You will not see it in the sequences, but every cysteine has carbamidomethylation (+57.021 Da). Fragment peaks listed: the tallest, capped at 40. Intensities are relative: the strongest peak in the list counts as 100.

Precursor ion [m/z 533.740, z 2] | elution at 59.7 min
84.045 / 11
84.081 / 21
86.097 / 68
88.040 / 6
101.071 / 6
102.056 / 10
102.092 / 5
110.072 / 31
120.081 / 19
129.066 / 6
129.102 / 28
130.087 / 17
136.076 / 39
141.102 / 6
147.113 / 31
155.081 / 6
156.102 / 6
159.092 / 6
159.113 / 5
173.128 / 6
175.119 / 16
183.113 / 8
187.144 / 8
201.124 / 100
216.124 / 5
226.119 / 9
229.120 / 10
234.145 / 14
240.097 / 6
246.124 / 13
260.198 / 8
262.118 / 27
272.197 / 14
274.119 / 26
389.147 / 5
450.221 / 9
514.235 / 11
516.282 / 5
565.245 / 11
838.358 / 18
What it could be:
- DISWDSESK - 99%
PTMs: none | Matched intensity: 60% | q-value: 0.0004 | Organism: Caenorhabditis elegans | Order not shown by the fragments: D1-I2, S3-W4, S6-E7
Peaks accounted for: 84.05 (immonium E-H2O) | 84.08 (immonium K-NH3) | 86.10 (immonium L/I) | 88.04 (a1) | 102.06 (immonium E) | 129.10 (y1-H2O) | 130.09 (y1-NH3) | 147.11 (y1) | 159.09 (immonium W) | 201.12 (a2) | 229.12 (b2) | 234.15 (y2) | 274.12 (y5-H2O^2) | 389.15 (internal-SWD) | 450.22 (y4) | 565.25 (y5) | 838.36 (y7)

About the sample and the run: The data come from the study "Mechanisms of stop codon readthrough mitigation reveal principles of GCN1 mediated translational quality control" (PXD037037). Species listed for the study: Caenorhabditis elegans and Homo sapiens. Peptides were produced with trypsin as the protease. Spectra were recorded on Q Exactive HF using HCD fragmentation.